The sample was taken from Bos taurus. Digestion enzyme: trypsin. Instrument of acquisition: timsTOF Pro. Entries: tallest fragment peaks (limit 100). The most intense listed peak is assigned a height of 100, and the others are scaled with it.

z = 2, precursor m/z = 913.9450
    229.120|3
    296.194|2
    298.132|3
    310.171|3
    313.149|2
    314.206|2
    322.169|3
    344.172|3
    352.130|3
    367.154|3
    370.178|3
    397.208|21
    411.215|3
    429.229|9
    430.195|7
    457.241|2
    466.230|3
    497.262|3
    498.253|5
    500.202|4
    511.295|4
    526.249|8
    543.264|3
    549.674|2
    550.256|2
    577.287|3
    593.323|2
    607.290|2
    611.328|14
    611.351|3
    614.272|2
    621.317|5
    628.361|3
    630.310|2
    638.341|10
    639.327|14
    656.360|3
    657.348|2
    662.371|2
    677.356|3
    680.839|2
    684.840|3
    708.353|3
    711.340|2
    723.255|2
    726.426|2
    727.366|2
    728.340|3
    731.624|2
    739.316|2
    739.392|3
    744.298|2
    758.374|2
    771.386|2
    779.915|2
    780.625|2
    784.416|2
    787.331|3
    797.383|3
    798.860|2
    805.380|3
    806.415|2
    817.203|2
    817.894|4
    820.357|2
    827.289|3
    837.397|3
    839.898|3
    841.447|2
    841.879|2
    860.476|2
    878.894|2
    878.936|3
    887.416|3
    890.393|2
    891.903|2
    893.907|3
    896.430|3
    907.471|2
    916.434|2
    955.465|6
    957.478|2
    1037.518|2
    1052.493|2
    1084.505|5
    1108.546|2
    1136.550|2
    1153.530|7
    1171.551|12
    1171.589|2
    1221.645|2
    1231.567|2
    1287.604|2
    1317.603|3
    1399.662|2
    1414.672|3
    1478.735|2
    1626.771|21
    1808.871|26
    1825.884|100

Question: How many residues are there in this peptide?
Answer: It contains 16 residues.

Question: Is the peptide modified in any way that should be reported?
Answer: Modifications to report: none.

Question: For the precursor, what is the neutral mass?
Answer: In daltons, 1825.875, from (m/z − 1.00728) × 2.

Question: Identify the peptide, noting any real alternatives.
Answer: LSLDNLSEDTTQLSYK, very high, 99%

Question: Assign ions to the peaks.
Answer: y2 = 310.171; y3 = 397.208; y5 = 638.341; y6 = 739.392; y8 = 955.465; y9 = 1084.505; y10 = 1171.551; y14 = 1626.771; b3 = 314.206; b4 = 429.229; b5 = 543.264; b6 = 656.360; b12 = 1317.603; y5-NH3 = 621.317; y10-H2O = 1153.530; y14-NH3^2 = 805.380; b3-H2O = 296.194; b4-H2O = 411.215; b5-NH3 = 526.249; b6-NH3 = 639.327; a6 = 628.361

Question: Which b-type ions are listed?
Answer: b3, b4, b5, b6 and b12.

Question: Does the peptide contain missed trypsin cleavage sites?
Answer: There are none.

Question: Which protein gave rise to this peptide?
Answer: Histone-lysine N-methyltransferase 2C (KMT2C, A0AAA9TQW6), residues 1373 to 1388.